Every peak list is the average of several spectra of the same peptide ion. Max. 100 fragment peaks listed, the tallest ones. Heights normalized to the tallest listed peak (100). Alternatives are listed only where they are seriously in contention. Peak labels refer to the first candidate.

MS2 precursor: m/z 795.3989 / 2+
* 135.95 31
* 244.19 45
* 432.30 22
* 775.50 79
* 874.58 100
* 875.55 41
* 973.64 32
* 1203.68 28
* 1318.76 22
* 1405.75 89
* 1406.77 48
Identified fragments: y8 (874.58), y13 (1405.75), y7 (775.50), y13 M+1 (1406.77), y2 or a3 (244.19), y8 M+1 (875.55), y9 (973.64), y11 (1203.68), y12 (1318.76), y4 (432.30)
Interpretation: AISDDDVVLETTSPK (confidence 0.99)
Modifications: none
Calculated monoisotopic mass: 1588.7832 Da
Intensity explained: 94%
Order not fixed by the main ion series: A1-I2, L9-T11, T12-K15

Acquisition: Origin (species): Zea mays. Peptides were fragmented with HCD. The fragment scans are low resolution (about ±0.5 m/z).